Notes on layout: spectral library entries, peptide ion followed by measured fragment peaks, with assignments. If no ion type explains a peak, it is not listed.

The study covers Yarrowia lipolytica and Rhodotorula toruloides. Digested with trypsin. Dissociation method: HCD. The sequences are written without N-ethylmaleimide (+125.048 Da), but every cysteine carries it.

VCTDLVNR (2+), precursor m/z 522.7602
```text
175.1179, 9 [y1];
185.1636, 5 [LV-CO internal];
201.1226, 2 [DL-CO internal];
213.1587, 2 [LV internal];
229.1174, 2 [DL internal];
272.1358, 2 [y2-NH3];
289.1606, 5 [y2];
300.1367, 33 [a2];
302.1165, 3 [CT-CO internal];
328.1318, 21 [b2];
330.1104, 1 [CT internal];
350.1923, 9 [y6-H2O^2];
388.2293, 12 [y3];
429.1785, 1 [b3];
445.1384, 3 [CTD internal];
464.2213, 3 [y7-H2O^2];
473.2247, 8 [y7^2];
501.3142, 19 [y4];
513.7594, 5 [p-H2O^2];
544.2113, 2 [b4];
558.2201, 2 [CTDL internal];
616.3401, 22 [y5];
699.3765, 3 [y6-H2O];
717.3879, 100 [y6];
927.4346, 2 [y7-H2O];
945.4440, 47 [y7]
```
Estimated probability: 0.99

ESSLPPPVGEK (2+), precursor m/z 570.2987
```text
129.1009, 6 [y1-H2O];
147.1115, 2 [y1];
199.0692, 2 [b2-H2O];
286.1022, 16 [b3-H2O];
304.1126, 9 [b3];
362.2045, 26 [y7^2];
399.1866, 5 [b4-H2O];
529.2972, 6 [y5];
561.2914, 4 [p-H2O^2];
626.3489, 14 [y6];
705.3879, 4 [y7-H2O];
723.4025, 100 [y7];
836.4796, 3 [y8];
923.5188, 5 [y9]
```
Estimated probability: 0.99

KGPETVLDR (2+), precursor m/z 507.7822
```text
112.0860, 3 [R-NH3 immonium];
158.0915, 6 [y1-NH3];
169.0963, 3 [b2-NH3];
175.1179, 40 [y1];
186.1232, 7 [b2];
386.2051, 9 [y3-NH3];
403.2287, 7 [y3];
406.2184, 5 [y7-H2O^2];
415.2234, 39 [y7^2];
443.7309, 4 [y8^2];
499.2678, 38 [p-NH3^2];
502.2984, 10 [y4];
603.3457, 17 [y5];
725.4190, 4 [b7];
732.3896, 8 [y6];
829.4412, 29 [y7];
840.4428, 13 [b8];
886.4615, 100 [y8]
```
Estimated probability: 0.99

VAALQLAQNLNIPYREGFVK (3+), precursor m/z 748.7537
```text
120.0798, 6 [F immonium];
129.1022, 5 [y1-H2O];
143.1178, 15 [a2];
171.1124, 28 [b2];
197.1284, 8 [y3^2];
242.1499, 51 [b3];
313.1884, 10 [ALQ internal];
327.2382, 11 [a4];
355.2325, 15 [b4];
668.3752, 13 [y11^2];
725.3960, 9 [y12^2];
780.9086, 7 [y13-NH3^2];
789.4230, 27 [y13^2];
824.9461, 84 [y14^2];
881.4879, 100 [y15^2];
936.5157, 12 [y16-H2O^2];
937.0037, 40 [y16-NH3^2];
945.5151, 86 [y16^2];
995.5307, 35 [y8];
1002.0550, 35 [y17^2];
1037.5760, 36 [y18^2];
1073.1049, 9 [y19^2];
1108.6268, 10 [y9]
```
Estimated probability: 0.99